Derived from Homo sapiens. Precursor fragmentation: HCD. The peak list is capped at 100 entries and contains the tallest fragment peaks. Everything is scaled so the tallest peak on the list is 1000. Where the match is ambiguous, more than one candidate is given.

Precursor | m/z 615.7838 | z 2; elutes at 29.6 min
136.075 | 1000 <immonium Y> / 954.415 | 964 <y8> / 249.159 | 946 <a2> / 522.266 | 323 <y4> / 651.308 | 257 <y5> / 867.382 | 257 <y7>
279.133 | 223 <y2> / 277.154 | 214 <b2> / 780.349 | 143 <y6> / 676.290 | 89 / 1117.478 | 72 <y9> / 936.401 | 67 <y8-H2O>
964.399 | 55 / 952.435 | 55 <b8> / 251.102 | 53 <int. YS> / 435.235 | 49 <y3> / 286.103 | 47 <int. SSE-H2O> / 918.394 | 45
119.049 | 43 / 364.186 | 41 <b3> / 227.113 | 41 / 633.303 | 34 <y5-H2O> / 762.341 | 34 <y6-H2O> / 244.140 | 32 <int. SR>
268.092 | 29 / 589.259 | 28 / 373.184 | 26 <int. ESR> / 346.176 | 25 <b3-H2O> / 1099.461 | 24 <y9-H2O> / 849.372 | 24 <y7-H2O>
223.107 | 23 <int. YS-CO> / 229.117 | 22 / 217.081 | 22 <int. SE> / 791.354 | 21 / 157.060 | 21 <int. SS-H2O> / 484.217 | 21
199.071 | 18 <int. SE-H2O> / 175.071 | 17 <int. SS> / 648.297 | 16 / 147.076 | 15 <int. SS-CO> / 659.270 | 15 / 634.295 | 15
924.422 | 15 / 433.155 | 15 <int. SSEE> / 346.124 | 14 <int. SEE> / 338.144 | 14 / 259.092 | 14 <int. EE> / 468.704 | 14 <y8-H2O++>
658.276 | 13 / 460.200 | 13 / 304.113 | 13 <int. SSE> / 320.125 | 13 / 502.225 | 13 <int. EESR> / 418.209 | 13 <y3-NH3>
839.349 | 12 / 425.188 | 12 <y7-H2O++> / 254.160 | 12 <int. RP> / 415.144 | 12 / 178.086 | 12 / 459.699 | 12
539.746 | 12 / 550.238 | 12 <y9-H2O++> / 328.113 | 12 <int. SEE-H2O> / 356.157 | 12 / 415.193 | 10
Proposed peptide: LYSSEESRPY (prob. 99%)
Chemical formula: C54H79N13O20; Explained intensity: 90%; Protein match: Cyclin-dependent kinase 13 (CDK13, Q14004); Residues: 861-870; Taxon: Homo sapiens; Measured neutral mass: 1229.553 Da; Residues the ladder does not order: P9-Y10